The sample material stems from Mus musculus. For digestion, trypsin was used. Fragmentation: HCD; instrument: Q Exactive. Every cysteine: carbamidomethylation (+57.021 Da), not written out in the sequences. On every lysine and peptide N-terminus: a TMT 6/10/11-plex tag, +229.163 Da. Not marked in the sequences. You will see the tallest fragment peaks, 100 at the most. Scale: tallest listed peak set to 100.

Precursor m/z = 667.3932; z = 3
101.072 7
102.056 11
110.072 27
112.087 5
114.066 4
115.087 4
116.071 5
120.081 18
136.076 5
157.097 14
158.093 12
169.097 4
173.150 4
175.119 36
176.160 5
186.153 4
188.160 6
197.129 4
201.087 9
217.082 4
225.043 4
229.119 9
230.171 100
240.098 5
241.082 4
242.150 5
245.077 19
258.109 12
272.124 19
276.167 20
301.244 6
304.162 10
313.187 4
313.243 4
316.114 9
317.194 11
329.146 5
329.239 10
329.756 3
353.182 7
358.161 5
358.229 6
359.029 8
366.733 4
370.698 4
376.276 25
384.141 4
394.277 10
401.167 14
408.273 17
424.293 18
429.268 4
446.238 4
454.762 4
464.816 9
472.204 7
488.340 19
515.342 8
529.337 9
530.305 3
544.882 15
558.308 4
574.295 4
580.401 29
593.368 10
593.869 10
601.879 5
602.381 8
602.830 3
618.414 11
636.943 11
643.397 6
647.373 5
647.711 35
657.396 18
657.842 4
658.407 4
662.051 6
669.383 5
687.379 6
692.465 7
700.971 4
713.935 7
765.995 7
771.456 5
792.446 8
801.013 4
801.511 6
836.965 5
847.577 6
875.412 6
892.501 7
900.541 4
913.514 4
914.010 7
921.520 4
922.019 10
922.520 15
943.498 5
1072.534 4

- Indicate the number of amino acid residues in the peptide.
  It has 13 residues.

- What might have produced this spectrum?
  VKELEQQLQEAAR 0.99

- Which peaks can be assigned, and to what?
  101.072 imm Q, 102.056 imm E, 112.087 imm R-NH3, 158.093 y1-NH3, 175.119 y1, 230.171 tag ion, 301.244 a1, 317.194 y3, 329.239 b1, 408.273 b3^2, 446.238 y4, 464.816 b4^2, 529.337 b5^2, 574.295 y5, 593.368 b6^2, 593.869 b6^2 iso1, 657.396 b7^2, 657.842 y11^2, 687.379 y6, 713.935 b8^2, 943.498 y8, 1072.534 y9

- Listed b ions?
  b1, b3, b4, b5, b6, b7 and b8.